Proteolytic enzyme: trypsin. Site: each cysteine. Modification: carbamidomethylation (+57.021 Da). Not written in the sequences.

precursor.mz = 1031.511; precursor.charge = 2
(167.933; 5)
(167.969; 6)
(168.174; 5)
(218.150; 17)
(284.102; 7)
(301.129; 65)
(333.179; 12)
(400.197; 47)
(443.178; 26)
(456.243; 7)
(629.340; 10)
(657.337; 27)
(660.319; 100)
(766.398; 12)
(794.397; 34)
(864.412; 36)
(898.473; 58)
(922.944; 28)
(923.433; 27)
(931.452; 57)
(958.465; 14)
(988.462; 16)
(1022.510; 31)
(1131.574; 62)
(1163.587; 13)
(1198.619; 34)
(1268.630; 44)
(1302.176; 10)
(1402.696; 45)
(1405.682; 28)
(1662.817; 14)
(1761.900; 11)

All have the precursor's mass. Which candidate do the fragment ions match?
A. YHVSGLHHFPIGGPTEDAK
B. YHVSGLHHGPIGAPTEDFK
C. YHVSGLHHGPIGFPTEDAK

YHVSGLHHGPIGFPTEDAK, option C.

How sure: secure
Labelled peaks:
218.150,y2 +AK
333.179,y3 +D
660.319,y6 +PTE
864.412,y8 +GF
1131.574,y11 +GPI
1268.630,y12 +H
1405.682,y13 +H
1662.817,y16 +SGL
1761.900,y17 +V
301.129,b2 +YH
400.197,b3 +V
657.337,b6 +SGL
794.397,b7 +H
931.452,b8 +H
988.462,b9 +G
1198.619,b11 +PI
1402.696,b13 +GF
922.944,b17++
958.465,b18++ +A
629.340,a6
766.398,a7
1022.510,p-H2O++
443.178,PTED internal